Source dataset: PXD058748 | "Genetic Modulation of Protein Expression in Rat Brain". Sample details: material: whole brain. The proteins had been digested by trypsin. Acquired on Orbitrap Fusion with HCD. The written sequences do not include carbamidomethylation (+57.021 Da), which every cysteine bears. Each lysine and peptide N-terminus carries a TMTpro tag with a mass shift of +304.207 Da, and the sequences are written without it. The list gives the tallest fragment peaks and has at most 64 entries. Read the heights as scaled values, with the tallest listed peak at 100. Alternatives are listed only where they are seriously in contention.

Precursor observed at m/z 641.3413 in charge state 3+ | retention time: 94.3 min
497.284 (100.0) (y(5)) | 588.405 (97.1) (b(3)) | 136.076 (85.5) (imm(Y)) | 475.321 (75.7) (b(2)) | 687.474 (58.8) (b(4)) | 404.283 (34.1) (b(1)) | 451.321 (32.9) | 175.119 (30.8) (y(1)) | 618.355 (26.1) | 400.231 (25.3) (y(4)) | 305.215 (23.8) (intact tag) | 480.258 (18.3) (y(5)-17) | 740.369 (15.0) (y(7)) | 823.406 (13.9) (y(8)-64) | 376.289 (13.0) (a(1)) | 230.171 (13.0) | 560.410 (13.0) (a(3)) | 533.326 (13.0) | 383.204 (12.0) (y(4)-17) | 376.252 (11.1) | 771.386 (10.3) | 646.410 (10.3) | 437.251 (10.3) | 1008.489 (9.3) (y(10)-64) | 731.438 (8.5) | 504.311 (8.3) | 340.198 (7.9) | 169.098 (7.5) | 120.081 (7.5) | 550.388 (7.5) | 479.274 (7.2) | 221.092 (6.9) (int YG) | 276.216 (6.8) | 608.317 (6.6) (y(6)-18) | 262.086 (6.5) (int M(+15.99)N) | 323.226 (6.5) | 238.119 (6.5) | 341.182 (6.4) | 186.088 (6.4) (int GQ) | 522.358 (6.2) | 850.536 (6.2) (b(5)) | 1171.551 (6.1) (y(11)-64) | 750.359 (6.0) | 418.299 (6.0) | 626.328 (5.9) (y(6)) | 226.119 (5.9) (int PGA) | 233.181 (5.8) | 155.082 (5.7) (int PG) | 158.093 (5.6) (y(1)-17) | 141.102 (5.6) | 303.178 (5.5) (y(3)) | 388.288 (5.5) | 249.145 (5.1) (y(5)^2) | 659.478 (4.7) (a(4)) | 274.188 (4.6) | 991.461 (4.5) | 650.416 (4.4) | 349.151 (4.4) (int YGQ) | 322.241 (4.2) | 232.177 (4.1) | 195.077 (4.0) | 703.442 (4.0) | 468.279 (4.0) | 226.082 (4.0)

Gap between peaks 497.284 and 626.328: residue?
The match is glutamate (E): gap 129.044, residue mass 129.043.

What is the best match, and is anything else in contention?
VALVYGQM(+15.99)NEPPGAR, probability 99%

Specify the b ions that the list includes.
b1, b2, b3, b4 and b5.

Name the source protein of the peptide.
ATP synthase F(1) complex catalytic subunit beta, mitochondrial (Atp5f1b, P10719), residues 265 to 279 (not unique: other genes encoding it, 1).

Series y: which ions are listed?
y1, y3, y4, y5, y6 and y7.